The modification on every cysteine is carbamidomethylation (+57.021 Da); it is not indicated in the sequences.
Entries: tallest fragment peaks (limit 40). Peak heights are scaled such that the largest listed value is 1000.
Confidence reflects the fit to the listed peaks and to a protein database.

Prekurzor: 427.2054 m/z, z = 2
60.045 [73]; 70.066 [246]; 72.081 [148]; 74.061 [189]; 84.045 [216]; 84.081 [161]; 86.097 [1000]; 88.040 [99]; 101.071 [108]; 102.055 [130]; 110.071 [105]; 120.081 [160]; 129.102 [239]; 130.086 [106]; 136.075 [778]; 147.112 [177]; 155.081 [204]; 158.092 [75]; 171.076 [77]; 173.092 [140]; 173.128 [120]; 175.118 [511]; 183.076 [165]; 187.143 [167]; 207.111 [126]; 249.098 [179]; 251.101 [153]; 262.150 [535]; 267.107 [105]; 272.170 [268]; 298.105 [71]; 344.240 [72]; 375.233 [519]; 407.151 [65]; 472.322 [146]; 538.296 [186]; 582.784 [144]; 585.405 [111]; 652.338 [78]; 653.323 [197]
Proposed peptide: EADYLSR (0.99)
Modified residues: none
Formula: C36H56N10O14
Mass error: -1.8 ppm
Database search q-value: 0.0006
Observed mass: 852.396 Da
Ion assignments: y1 = 175.118 | y2 = 262.150 | y3 = 375.233 | y4 = 538.296 | y5 = 653.323 | y1-NH3 = 158.092 | b2-H2O = 183.076 | b3-H2O = 298.105 | a1 = 102.055 | a2 = 173.092 | immonium S = 60.045 | immonium E-H2O = 84.045 | immonium L/I = 86.097 | immonium D = 88.040 | immonium Y = 136.075

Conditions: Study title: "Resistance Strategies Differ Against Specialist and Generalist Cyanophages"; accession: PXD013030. The protease here was trypsin. Spectra from Q Exactive, fragmentation method HCD.